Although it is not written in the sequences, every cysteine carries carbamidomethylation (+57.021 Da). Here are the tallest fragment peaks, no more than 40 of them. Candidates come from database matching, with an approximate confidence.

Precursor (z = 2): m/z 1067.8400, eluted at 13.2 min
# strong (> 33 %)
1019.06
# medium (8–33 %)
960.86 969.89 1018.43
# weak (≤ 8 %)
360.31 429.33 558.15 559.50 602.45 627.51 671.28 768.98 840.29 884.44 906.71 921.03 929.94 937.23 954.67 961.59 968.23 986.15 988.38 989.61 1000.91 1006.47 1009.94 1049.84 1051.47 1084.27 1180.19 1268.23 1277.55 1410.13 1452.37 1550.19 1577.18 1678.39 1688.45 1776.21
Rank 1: SGRQES(ph)DEDS(ph)DS(ph)DQPSR
Confidence: fairly confident, 90%
Lower-ranked matches: S(ph)GRQESDEDS(ph)DS(ph)DQPSR, doubtful, 5%
Same sequence; the site is what is uncertain.
Mods: phosphorylation on S6, phosphorylation on S10 and phosphorylation on S12
Monoisotopic mass: 2133.6563 Da
Share of listed intensity explained: 50%
Bonds covered: 3 of 16
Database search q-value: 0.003
Source protein: RNA polymerase-associated protein CTR9 homolog (Ctr9, Q62018)
Residues: 1074-1090
Organism: Mus musculus
Observed mass: 2133.665 Da
Residues whose order the peaks leave open: S1-E5, D7-Q14, P15-R17
Fragment assignments for the leading candidate: y11 1410.13, y12 1577.18, b5 558.15, b14 1776.21, b9-H3PO4 986.15, b11-H3PO4 1268.23, b13-H3PO4 1550.19, b14-H3PO4 1678.39, precursor-H3PO4^2+ 1019.06

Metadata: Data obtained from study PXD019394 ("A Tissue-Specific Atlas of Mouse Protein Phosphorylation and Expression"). The sample comes from Mus musculus. Experimental condition: run type: fraction series; material: testis; extract: phosphopeptides, SCX-IMAC enrichment; fraction: 11. Proteolytic enzyme: trypsin. Mass spectrometer: LTQ Orbitrap. Fragmentation method: CID. Expect fragment mass errors of up to 0.5 m/z.